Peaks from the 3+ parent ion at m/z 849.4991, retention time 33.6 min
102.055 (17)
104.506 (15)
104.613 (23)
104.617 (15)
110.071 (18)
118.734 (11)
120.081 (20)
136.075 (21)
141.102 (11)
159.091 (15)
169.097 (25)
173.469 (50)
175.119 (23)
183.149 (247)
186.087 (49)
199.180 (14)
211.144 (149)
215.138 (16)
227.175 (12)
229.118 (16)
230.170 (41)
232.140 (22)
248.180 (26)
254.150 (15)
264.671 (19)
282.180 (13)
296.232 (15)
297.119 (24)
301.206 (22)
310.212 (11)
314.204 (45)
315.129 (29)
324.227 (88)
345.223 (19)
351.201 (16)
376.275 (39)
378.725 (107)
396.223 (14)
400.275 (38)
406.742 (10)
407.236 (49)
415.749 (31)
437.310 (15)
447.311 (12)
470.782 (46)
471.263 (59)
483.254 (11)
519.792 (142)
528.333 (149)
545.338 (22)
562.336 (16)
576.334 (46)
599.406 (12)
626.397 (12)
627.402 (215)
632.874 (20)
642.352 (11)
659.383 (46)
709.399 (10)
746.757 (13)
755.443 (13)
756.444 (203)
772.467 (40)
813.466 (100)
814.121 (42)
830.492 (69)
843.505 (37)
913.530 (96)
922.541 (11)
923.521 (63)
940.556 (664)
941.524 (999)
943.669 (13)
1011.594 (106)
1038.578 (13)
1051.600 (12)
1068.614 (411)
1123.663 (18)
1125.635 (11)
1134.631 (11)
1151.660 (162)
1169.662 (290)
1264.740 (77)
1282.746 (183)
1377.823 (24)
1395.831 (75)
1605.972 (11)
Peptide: [TMT6plex]-AVQVEGQPIILTGAPALNSLLGR
Confidence: 99%
PTMs: a TMT 6/10/11-plex tag on the N-terminus
Error: -1.6 ppm
Share of listed intensity explained: 85%
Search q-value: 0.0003
Source protein: Acetyl-CoA carboxylase-like protein (CTHT_0021690, G0S3L5)
Fragment annotation:
immonium E: 102.055
int AP-28: 141.102
int AP: 169.097
y1: 175.119
int PI-28: 183.149
int GQ: 186.087
int II-28: 199.180
int PI: 211.144
int LT: 215.138
int II: 227.175
int VE: 229.118
tag ion: 230.170
y2: 232.140
int PAL: 282.180
int EGQ-18: 297.119
b1: 301.206
int SLL: 314.204
int EGQ: 315.129
int PII: 324.227
y3: 345.223
int GQPI: 396.223
b2: 400.275
int PIIL: 437.310
y9^2: 470.782
int PALNS: 483.254
b3: 528.333
y5: 545.338
y12-18^2: 576.334
a4: 599.406
b4: 627.402
y13-18^2: 632.874
y6-17: 642.352
y6: 659.383
y7-17: 755.443
b5: 756.444
y7: 772.467
b6: 813.466
y8: 843.505
a7: 913.530
y9-18: 922.541
b7-18: 923.521
y9: 940.556
b7: 941.524
y10: 1011.594
b8: 1038.578
y11: 1068.614
a9: 1123.663
b9-17: 1134.631
b9: 1151.660
y12: 1169.662
b10: 1264.740
y13: 1282.746
b11: 1377.823
y14: 1395.831
y16: 1605.972

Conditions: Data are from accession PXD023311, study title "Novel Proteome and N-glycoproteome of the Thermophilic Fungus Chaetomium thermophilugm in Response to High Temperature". The sample material stems from Thermochaetoides thermophila. Sample details: strain: CGMCC 3.17990; material: mycelium; medium: CCM medium; time: 3 days growth; temperature: 30, 50 and 55 °C mixed in one TMT set; fraction: 8. Digestion was done with trypsin. Mass spectrometer Q Exactive Plus, fragmentation HCD.